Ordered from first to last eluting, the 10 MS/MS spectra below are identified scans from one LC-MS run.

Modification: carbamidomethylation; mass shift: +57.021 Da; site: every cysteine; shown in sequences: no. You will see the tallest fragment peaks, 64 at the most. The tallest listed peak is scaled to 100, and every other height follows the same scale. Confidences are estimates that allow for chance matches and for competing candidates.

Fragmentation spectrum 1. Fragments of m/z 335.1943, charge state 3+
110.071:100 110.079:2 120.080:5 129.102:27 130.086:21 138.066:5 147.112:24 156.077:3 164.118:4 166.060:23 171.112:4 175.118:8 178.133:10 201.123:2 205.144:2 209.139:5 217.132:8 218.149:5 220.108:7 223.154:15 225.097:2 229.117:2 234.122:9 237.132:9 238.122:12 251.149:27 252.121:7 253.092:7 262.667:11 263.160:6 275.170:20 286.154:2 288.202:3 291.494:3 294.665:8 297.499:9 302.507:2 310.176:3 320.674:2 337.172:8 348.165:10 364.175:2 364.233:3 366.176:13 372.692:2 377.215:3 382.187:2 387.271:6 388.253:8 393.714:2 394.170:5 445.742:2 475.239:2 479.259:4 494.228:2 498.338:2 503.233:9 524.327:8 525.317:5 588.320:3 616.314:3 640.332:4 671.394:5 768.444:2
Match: LHLDHLGAK
Estimated probability: 0.99
Next best: none in contention
Backbone bonds with an ion: 8 of 8 | Order not fixed by the main ion series: none
Peak annotations:
147.112: y1
218.149: y2
275.170: y3
388.253: y4
525.317: y5
263.160: y5^2+
640.332: y6
320.674: y6^2+
377.215: y7^2+
445.742: y8^2+
297.499: y8^3+
251.149: b2
364.233: b3
479.259: b4
616.314: b5
393.714: b7^2+
129.102: y1-18
130.086: y1-17
201.123: y2-17
223.154: a2
588.320: a5
171.112: LG internal
225.097: DH-28 internal
229.117: LD internal
253.092: DH internal
366.176: HLD internal
503.233: HLDH internal
110.071: immonium H

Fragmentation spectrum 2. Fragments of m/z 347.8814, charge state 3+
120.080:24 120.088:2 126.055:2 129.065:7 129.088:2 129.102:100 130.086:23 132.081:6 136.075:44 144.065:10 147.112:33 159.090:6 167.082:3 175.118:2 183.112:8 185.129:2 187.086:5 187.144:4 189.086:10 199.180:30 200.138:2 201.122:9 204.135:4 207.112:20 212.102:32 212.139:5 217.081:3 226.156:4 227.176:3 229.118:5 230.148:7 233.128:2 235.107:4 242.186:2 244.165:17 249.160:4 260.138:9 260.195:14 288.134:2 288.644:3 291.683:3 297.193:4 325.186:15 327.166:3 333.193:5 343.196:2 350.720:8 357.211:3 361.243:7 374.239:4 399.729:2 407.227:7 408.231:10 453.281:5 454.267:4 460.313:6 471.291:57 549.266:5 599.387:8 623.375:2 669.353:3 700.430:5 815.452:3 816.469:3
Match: LLDTKPNIK
Estimated probability: 0.99
Next best: none in contention
Backbone bonds with an ion: 7 of 8 | Order not fixed by the main ion series: none
Peak annotations:
147.112: y1
260.195: y2
374.239: y3
471.291: y4
599.387: y5
700.430: y6
350.720: y6^2+
815.452: y7
408.231: y7^2+
227.176: b2
129.102: y1-18
130.086: y1-17
242.186: y2-18
357.211: y3-17
453.281: y4-18
454.267: y4-17
291.683: y5-17^2+
199.180: a2
325.186: PNI internal

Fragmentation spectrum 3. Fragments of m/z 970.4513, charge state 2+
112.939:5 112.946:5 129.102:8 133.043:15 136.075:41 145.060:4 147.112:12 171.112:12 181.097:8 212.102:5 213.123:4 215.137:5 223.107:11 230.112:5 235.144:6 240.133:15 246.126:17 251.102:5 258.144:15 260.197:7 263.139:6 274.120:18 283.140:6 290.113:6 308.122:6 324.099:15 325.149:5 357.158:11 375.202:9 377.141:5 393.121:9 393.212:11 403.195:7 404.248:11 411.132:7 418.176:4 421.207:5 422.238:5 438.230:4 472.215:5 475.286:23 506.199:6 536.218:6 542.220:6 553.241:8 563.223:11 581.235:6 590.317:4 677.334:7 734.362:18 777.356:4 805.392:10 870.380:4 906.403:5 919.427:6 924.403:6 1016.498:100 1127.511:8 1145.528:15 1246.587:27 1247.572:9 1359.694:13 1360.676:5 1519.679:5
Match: LGSYCLTEPNAGSDAGSLK
Estimated probability: 0.99
Next best: none in contention
Backbone bonds with an ion: 15 of 18 | Order not fixed by the main ion series: L1-G2, P9-N10, G16-S17
Peak annotations:
147.112: y1
260.197: y2
404.248: y4
475.286: y5
590.317: y6
677.334: y7
734.362: y8
805.392: y9
1016.498: y11
1145.528: y12
1246.587: y13
1359.694: y14
1519.679: y15
171.112: b2
258.144: b3
421.207: b4
581.235: b5
924.403: b8
129.102: y1-18
1127.511: y12-18
240.133: b3-18
403.195: b4-18
563.223: b5-18
777.356: b7-18
906.403: b8-18
393.212: a4
553.241: a5
145.060: GS internal
212.102: PN internal
215.137: LT internal
223.107: SY-28 internal
246.126: CL-28 internal
251.102: SY internal
274.120: CL internal
283.140: PNA internal
290.113: GSY-18 internal
308.122: GSY internal
324.099: YC internal
393.121: SYC-18 internal
411.132: SYC internal
542.220: PNAGSD internal
133.043: immonium C(cam)
136.075: immonium Y

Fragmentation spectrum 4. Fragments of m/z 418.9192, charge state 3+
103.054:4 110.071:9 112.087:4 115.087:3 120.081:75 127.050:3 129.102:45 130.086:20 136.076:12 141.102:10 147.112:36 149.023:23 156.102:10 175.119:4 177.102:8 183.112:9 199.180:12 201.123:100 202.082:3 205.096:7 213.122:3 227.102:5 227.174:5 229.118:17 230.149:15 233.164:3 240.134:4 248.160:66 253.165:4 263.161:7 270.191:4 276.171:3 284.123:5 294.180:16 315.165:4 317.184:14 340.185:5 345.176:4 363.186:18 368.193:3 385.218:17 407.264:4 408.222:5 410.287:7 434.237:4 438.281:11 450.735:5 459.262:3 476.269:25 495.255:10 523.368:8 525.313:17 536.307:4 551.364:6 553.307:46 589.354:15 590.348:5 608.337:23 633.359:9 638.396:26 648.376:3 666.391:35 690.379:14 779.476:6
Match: DLRPAIILDTK
Estimated probability: 0.99
Next best: none in contention
Backbone bonds with an ion: 8 of 10 | Order not fixed by the main ion series: D1-L2, P4-A5
Peak annotations:
147.112: y1
248.160: y2
363.186: y3
476.269: y4
589.354: y5
229.118: b2
385.218: b3
553.307: b5
666.391: b6
779.476: b7
129.102: y1-18
130.086: y1-17
230.149: y2-18
345.176: y3-18
368.193: b3-17
648.376: b6-18
201.123: a2
525.313: a5
638.396: a6
199.180: II-28 internal
227.174: II internal
270.191: LR internal
438.281: LRPA internal
112.087: immonium R-17

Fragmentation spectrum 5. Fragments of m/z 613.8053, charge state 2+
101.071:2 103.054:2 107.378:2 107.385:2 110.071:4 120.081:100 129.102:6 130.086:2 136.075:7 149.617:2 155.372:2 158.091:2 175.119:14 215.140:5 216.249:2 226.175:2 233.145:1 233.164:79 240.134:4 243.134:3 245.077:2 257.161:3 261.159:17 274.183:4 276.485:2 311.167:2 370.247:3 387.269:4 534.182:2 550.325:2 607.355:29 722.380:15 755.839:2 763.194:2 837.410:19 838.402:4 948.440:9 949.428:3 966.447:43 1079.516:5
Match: FLEDDGYIVR
Estimated probability: 0.99
Next best: none in contention
Backbone bonds with an ion: 9 of 9 | Order not fixed by the main ion series: none
Peak annotations:
175.119: y1
274.183: y2
387.269: y3
550.325: y4
607.355: y5
722.380: y6
837.410: y7
966.447: y8
1079.516: y9
261.159: b2
158.091: y1-17
257.161: y2-17
370.247: y3-17
948.440: y8-18
949.428: y8-17
233.164: a2
215.140: LE-28 internal
243.134: LE internal
245.077: ED internal
120.081: immonium F
136.075: immonium Y

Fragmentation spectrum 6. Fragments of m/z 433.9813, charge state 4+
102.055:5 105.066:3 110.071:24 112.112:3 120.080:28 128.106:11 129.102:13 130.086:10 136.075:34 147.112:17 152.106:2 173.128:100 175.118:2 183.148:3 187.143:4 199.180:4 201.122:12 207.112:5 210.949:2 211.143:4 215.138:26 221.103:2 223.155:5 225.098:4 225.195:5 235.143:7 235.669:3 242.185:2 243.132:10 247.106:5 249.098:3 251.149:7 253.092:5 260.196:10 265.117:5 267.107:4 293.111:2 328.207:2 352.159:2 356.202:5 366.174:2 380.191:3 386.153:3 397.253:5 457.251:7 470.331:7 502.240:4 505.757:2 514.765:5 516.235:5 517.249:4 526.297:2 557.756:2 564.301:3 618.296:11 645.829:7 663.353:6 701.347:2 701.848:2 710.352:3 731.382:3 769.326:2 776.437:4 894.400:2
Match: SILEYVDHLHEHIK
Estimated probability: 0.99
Next best: none in contention
Backbone bonds with an ion: 12 of 13 | Order not fixed by the main ion series: S1-I2
Peak annotations:
147.112: y1
260.196: y2
397.253: y3
526.297: y4
663.353: y5
776.437: y6
457.251: y7^2+
514.765: y8^2+
564.301: y9^2+
645.829: y10^2+
710.352: y11^2+
201.122: b2
129.102: y1-18
130.086: y1-17
242.185: y2-18
505.757: y8-18^2+
701.347: y11-18^2+
173.128: a2
215.138: LE-28 internal
223.155: HL-28 internal
225.098: DH-28 internal
243.132: LE internal
249.098: HE-18 internal
251.149: HL internal
253.092: DH internal
265.117: EY-28 internal
267.107: HE internal
293.111: EY internal
352.159: VDH internal
366.174: DHL internal
380.191: LHE internal
517.249: HLHE internal
102.055: immonium E
110.071: immonium H
136.075: immonium Y
701.848: y11-18^2+ M+1

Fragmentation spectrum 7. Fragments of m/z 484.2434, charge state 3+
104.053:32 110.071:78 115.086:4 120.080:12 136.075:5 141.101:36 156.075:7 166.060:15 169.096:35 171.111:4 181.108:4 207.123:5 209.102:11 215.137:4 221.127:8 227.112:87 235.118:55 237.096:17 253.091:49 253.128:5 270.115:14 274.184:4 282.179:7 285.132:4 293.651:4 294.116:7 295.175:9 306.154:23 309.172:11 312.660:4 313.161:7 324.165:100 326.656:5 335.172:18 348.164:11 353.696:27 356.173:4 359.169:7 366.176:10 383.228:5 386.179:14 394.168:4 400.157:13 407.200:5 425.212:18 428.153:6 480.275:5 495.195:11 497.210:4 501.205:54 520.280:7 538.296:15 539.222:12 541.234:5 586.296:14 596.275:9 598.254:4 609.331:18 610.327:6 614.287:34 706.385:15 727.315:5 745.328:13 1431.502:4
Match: TFHDLMPAITPHA
Estimated probability: 0.99
Next best: none in contention
Backbone bonds with an ion: 9 of 12 | Order not fixed by the main ion series: T1-H3, H12-A13
Peak annotations:
227.112: y2
324.165: y3
425.212: y4
538.296: y5
609.331: y6
706.385: y7
353.696: y7^2+
386.179: b3
501.205: b4
614.287: b5
745.328: b6
209.102: y2-18
306.154: y3-18
407.200: y4-18
520.280: y5-18
596.275: b5-18
727.315: b6-18
221.127: a2
586.296: a5
141.101: PA-28 internal
169.096: PA internal
207.123: PH-28 internal
215.137: IT internal
235.118: PH internal
253.091: HD internal
282.179: PAI internal
285.132: FH internal
366.176: HDL internal
383.228: PAIT internal
400.157: FHD internal
480.275: PAITP internal
104.053: immonium M
110.071: immonium H
120.080: immonium F

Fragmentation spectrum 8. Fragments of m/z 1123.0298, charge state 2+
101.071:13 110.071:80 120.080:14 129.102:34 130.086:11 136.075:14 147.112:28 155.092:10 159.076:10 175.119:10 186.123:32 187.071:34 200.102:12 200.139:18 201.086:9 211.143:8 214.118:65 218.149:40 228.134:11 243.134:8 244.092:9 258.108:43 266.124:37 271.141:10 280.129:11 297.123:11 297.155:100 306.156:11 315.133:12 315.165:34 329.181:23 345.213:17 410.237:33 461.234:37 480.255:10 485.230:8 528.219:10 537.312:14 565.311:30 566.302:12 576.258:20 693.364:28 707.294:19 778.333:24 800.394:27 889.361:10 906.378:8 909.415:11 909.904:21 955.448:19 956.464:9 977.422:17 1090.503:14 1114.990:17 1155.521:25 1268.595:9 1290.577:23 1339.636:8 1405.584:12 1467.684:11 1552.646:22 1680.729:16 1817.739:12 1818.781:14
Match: NVTIHQFDAELAQAMDNEAK
Estimated probability: 0.99
Next best: none in contention
Backbone bonds with an ion: 15 of 19 | Order not fixed by the main ion series: N1-V2, F7-D8, A9-E10, N17-E18
Peak annotations:
147.112: y1
218.149: y2
461.234: y4
576.258: y5
707.294: y6
778.333: y7
906.378: y8
977.422: y9
1090.503: y10
1290.577: y12
1680.729: y15
909.415: y16^2+
214.118: b2
315.165: b3
565.311: b5
693.364: b6
955.448: b8
1155.521: b10
1268.595: b11
1339.636: b12
1467.684: b13
129.102: y1-18
130.086: y1-17
200.139: y2-18
329.181: y3-18
889.361: y8-17
297.155: b3-18
410.237: b4-18
186.123: a2
537.312: a5
159.076: DA-28 internal
187.071: DA internal
200.102: AQ internal
201.086: AE internal
243.134: EL internal
244.092: NE internal
266.124: HQ internal
480.255: TIHQ internal
528.219: HQFD internal
101.071: immonium Q
110.071: immonium H
120.080: immonium F

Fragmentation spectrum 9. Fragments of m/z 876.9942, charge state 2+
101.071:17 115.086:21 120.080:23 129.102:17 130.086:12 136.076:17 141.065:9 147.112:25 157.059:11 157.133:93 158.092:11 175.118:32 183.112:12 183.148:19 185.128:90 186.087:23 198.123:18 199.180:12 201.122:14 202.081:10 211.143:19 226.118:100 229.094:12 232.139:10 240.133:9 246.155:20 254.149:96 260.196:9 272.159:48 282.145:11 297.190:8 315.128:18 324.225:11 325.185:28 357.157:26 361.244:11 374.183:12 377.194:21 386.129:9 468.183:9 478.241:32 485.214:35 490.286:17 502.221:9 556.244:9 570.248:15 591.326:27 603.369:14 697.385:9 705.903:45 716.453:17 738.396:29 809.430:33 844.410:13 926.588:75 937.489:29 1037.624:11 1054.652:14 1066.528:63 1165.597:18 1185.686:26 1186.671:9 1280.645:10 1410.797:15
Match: ALSAPQMQPILIETLK
Estimated probability: 0.99
Next best: none in contention
Backbone bonds with an ion: 12 of 15 | Order not fixed by the main ion series: A1-L2, P5-Q6, P9-I10
Peak annotations:
147.112: y1
260.196: y2
361.244: y3
490.286: y4
603.369: y5
716.453: y6
926.588: y8
1054.652: y9
1185.686: y10
1410.797: y12
705.903: y12^2+
185.128: b2
272.159: b3
129.102: y1-18
130.086: y1-17
1037.624: y9-17
697.385: y12-17^2+
254.149: b3-18
325.185: b4-18
157.133: a2
183.112: LS-18 internal
183.148: PI-28 internal
198.123: PQ-28 internal
201.122: LS internal
211.143: PI internal
226.118: PQ internal
324.225: PIL internal
357.157: PQM internal
485.214: PQMQ internal
101.071: immonium Q

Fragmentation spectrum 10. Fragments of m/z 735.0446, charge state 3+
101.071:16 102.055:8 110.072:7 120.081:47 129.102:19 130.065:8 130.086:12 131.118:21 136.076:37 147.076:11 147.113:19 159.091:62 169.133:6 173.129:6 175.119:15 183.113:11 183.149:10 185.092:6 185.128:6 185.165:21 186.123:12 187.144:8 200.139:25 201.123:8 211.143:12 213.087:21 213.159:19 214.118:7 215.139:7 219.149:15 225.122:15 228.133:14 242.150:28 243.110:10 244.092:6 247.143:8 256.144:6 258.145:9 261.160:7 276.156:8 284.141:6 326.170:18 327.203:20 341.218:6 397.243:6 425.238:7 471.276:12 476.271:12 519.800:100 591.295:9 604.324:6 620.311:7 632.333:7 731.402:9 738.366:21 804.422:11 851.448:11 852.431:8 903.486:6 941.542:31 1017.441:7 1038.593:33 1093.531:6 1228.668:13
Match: VLNVQDAEQINQLFDSIEK
Estimated probability: 0.99
Next best: none in contention
Backbone bonds with an ion: 8 of 18 | Order not fixed by the main ion series: V1-L2, V4-Q12, S16-I17
Peak annotations:
147.113: y1
276.156: y2
476.271: y4
591.295: y5
738.366: y6
851.448: y7
213.159: b2
327.203: b3
129.102: y1-18
130.086: y1-17
258.145: y2-18
185.165: a2
101.071: immonium Q
102.055: immonium E
120.081: immonium F

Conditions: Protease used: trypsin. The mass spectrometer used was Q Exactive, with HCD as the fragmentation method.